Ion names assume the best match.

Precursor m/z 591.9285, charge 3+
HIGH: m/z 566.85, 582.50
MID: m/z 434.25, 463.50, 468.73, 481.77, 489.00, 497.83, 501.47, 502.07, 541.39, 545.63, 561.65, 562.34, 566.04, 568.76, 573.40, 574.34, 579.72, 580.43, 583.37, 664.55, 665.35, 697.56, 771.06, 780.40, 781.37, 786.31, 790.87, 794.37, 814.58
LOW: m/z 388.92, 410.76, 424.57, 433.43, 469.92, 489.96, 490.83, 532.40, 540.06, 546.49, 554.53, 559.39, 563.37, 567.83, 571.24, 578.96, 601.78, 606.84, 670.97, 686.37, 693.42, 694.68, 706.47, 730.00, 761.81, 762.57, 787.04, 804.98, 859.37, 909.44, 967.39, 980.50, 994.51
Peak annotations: 434.25 y4; 489.00 b8-H2O++; 497.83 b8++; 541.39 b9++; 562.34 y5; 563.37 y5 13C; 693.42 y6; 771.06 b13++; 780.40 y7; 781.37 y7 13C; 794.37 b6; 909.44 y8; 980.50 y9; 994.51 b8
Ranked matches: {"TYHTYQAESMQAESK": 0.99}
Modified residues: none; Calculated monoisotopic mass: 1772.7676 Da; Intensity explained: 21%; Cleavages seen: 7 of 14; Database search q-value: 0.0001; Observed mass: 1772.764 Da; Residues the ladder does not order: T1-Q6, A12-E13, S14-K15

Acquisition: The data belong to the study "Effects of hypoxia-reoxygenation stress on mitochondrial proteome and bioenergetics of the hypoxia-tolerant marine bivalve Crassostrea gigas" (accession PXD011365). Biological source: Magallana gigas. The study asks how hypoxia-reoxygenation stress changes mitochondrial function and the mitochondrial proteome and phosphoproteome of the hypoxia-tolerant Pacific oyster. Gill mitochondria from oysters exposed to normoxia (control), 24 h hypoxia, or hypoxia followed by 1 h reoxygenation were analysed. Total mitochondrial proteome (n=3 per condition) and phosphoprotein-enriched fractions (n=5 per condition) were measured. The sample: material: gill mitochondria; extract: phosphoprotein-enriched mitochondrial proteins. enzyme=trypsin. MS2 resolution: low (0.5 m/z tolerance).